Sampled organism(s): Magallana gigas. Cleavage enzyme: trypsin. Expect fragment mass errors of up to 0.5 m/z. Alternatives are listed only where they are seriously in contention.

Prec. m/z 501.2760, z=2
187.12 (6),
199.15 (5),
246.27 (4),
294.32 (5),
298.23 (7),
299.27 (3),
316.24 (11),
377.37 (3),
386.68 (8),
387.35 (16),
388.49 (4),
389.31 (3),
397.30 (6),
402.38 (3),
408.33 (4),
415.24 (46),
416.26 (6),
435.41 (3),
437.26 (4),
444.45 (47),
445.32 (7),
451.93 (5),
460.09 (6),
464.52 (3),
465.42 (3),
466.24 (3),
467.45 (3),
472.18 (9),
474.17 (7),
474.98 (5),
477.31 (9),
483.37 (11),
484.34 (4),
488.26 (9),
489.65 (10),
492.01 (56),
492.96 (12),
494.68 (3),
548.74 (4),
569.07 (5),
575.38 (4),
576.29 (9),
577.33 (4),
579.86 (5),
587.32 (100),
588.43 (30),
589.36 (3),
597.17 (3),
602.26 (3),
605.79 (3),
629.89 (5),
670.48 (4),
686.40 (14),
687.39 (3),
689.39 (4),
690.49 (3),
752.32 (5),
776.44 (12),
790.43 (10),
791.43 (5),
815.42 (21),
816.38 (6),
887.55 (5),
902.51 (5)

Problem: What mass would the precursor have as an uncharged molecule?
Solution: A neutral mass of 1000.537 Da follows from (m/z − 1.00728) × 2.

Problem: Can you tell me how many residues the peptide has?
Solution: It has 9 residues.

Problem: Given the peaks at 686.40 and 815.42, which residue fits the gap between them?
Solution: Observed 129.02, residue mass 129.04, matched to glutamate (E).

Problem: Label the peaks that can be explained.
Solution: 587.32 [y5], 686.40 [y6 +V], 815.42 [y7 +E], 902.51 [y8 +S], 187.12 [b2 +VS], 316.24 [b3 +E], 415.24 [b4 +V], 298.23 [b3-H2O], 397.30 [b4-H2O], 492.01 [precursor-H2O 2+], 416.26 [b4 isotope], 588.43 [y5 isotope], 687.39 [y6 isotope], 816.38 [y7 isotope]

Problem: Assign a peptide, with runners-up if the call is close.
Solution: VSEVPAMLR
Confidence: 98%

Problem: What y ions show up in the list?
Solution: y5, y6, y7 and y8.